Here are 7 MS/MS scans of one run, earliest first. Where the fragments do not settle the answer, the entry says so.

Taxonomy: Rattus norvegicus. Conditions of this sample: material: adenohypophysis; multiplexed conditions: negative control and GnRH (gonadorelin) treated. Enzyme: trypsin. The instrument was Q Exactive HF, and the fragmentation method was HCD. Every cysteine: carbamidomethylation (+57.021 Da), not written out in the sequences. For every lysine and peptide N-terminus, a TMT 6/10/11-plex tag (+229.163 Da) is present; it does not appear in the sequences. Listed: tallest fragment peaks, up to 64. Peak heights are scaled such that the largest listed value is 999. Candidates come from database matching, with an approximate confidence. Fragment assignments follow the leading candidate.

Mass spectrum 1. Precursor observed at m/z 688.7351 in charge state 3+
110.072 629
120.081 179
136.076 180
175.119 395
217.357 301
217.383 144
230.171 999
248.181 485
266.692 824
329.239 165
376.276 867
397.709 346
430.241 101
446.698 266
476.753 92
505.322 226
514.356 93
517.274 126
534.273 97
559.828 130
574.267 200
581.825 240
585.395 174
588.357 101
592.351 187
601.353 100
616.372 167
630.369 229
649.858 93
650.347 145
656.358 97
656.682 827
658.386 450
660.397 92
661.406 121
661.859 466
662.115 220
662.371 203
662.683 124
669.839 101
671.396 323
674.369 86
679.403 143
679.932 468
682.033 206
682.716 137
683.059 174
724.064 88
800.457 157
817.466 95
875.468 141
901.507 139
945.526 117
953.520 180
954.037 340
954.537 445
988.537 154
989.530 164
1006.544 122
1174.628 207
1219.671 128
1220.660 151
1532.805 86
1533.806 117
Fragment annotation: no assignments
Match: no reliable match

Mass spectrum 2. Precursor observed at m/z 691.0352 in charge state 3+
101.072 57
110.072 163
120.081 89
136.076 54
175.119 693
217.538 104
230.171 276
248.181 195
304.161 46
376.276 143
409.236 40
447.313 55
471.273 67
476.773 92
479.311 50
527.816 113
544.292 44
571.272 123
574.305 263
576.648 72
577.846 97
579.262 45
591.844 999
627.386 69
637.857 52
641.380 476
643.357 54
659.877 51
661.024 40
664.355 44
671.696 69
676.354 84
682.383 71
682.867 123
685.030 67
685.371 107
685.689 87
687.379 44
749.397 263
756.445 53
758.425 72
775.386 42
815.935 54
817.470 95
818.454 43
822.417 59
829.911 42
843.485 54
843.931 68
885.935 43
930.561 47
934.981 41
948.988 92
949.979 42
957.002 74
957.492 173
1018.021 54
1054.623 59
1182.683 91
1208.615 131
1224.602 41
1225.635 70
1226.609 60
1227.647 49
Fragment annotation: [(175.119, "y1+ +R"), (817.470, "y7+"), (409.236, "y7++"), (930.561, "y8+ +L"), (749.397, "y13++"), (885.935, "y16++ +ASD"), (574.305, "b4+"), (687.379, "b5+ +I"), (758.425, "b6+ +A"), (843.931, "b14++"), (948.988, "b16++ +PI"), (685.030, "parent-H2O+++"), (643.357, "internal PPTHPI"), (110.072, "imm(H)"), (230.171, "tag ion"), (685.371, "parent-H2O+++ iso1")]
Match: AASDIAMTELPPTHPIR and a sodium ion in place of a proton (+21.982 Da), position not fixed by the fragments, 90%

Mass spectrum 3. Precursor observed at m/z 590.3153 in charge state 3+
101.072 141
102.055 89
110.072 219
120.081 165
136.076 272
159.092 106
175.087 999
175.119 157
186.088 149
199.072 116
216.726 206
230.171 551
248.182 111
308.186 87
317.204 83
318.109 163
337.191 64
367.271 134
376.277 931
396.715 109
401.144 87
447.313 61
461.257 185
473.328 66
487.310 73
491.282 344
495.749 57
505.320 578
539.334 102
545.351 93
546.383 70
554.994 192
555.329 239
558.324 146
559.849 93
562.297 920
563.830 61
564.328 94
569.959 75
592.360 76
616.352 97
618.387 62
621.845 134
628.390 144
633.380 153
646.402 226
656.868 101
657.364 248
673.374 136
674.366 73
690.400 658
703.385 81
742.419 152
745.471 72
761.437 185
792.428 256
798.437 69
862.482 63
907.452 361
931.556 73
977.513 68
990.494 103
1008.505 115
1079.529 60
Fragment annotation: [(376.277, "y1+ +K"), (505.320, "y2+ +E"), (633.380, "y3+ +Q"), (690.400, "y4+ +G"), (761.437, "y5+ +A"), (862.482, "y6+ +T"), (977.513, "y7+ +D"), (491.282, "b2+ +FN"), (792.428, "b4+ +VW[+15.9949]"), (907.452, "b5+ +D"), (1008.505, "b6+ +T"), (1079.529, "b7+ +A"), (487.310, "y2-H2O+"), (616.352, "y3-NH3+"), (308.186, "y3-H2O++"), (673.374, "y4-NH3+"), (337.191, "y4-NH3++"), (990.494, "b6-H2O+"), (101.072, "imm(Q)"), (102.055, "imm(E)"), (120.081, "imm(F)"), (159.092, "imm(W)"), (230.171, "tag ion")]
Match: FNVW[+15.9949]DTAGQEK, 75%

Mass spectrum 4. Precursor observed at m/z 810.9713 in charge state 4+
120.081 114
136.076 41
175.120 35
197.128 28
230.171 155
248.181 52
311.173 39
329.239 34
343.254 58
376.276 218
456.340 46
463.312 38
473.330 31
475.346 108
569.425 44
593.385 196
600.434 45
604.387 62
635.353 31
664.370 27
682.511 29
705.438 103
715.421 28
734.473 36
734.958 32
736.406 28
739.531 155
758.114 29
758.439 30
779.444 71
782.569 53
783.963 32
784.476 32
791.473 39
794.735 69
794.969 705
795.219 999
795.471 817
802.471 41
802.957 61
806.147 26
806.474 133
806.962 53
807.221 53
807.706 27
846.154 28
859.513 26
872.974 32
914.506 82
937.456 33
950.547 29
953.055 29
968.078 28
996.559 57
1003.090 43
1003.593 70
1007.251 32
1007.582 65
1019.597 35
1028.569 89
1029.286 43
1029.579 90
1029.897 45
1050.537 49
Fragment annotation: no assignments
Match: no confident match

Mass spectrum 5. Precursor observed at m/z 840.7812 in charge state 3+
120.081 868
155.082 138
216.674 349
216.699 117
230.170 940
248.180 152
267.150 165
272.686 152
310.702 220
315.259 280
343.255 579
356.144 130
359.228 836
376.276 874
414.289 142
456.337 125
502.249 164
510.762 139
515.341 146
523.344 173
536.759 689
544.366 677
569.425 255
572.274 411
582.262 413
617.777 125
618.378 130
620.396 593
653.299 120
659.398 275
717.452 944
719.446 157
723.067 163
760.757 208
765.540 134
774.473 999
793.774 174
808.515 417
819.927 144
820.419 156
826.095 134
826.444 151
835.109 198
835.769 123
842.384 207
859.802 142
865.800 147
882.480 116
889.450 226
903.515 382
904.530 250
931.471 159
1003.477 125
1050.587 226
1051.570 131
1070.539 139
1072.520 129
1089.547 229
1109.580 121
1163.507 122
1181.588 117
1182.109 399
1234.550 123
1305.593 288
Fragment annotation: no assignments
Match: no peptide assigned

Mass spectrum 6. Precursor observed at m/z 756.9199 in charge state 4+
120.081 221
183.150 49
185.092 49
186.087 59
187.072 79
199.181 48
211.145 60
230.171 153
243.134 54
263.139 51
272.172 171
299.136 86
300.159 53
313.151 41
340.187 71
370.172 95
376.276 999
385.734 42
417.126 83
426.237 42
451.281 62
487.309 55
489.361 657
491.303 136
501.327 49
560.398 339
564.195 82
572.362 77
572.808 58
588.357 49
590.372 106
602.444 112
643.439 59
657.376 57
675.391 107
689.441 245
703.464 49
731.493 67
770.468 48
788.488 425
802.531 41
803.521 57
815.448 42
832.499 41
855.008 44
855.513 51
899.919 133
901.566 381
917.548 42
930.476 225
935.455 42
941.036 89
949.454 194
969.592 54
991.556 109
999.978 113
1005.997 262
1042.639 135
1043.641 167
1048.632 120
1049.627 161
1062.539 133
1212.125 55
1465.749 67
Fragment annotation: [(376.276, "y1+ +K"), (489.361, "y2+ +L"), (602.444, "y3+ +L"), (731.493, "y4+ +E"), (941.036, "y16++"), (991.556, "y17++ +T"), (501.327, "b3+ +VAT"), (572.362, "b4+ +A"), (815.448, "b6+ +QD"), (930.476, "b7+ +D"), (230.171, "tag ion")]
Match: VATAQDDITGDGTTSNVLIIGELLK + a sodium ion in place of a proton (+21.982 Da) (site open), 40%

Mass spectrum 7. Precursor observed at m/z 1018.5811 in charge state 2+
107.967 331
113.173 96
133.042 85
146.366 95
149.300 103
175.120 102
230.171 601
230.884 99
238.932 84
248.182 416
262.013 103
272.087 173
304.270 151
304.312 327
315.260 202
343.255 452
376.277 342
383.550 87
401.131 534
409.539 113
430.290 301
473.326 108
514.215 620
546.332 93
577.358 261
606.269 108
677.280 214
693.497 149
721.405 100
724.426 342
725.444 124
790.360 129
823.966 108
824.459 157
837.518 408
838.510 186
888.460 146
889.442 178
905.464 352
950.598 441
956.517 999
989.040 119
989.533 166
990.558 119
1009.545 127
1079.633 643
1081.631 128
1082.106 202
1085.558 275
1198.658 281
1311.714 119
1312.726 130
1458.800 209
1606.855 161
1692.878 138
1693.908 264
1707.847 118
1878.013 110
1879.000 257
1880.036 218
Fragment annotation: [(175.120, "y1+ +R"), (956.517, "y10+"), (1085.558, "y11+ +E"), (1198.658, "y12+ +L"), (1311.714, "y13+ +L"), (1458.800, "y14+ +F"), (1692.878, "y16+ +SF"), (343.255, "b1+ +L"), (430.290, "b2+ +S"), (577.358, "b3+ +F"), (724.426, "b4+ +F"), (837.518, "b5+ +L"), (950.598, "b6+ +L"), (1079.633, "b7+ +E"), (315.260, "a1+"), (1009.545, "parent-NH3++"), (230.171, "tag ion"), (1312.726, "y13+ iso1")]
Match: LSFFLLEPGAETGLVGR isolated at M+1, 99%
Order not shown by the fragments: P8-G16